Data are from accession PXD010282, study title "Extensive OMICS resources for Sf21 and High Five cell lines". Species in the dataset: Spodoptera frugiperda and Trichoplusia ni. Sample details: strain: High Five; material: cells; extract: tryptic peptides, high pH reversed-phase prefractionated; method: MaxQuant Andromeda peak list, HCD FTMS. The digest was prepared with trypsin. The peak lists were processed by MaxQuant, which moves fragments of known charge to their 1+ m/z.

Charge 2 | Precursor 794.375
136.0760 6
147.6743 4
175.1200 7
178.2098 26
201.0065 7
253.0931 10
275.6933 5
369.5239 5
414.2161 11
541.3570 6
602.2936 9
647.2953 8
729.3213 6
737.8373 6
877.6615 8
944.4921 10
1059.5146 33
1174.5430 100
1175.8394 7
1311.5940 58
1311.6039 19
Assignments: 1174.54 -> y9, 1311.59 -> y10, 1059.51 -> y8, 414.22 -> b3, 253.09 -> int(HD), 944.49 -> y7, 602.29 -> y4, 647.30 -> y10-H2O^2+, 175.12 -> y1, 737.84 -> y11^2+, 729.32 -> y11-NH3^2+, 136.08 -> immonium Y
Plausible peptides:
  LYHDDTLQTYYR [99%]
Explained intensity: 75% | Bond coverage: 7 of 11 | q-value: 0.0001 | Stretches of unproven order: T6-Q8, T9-Y11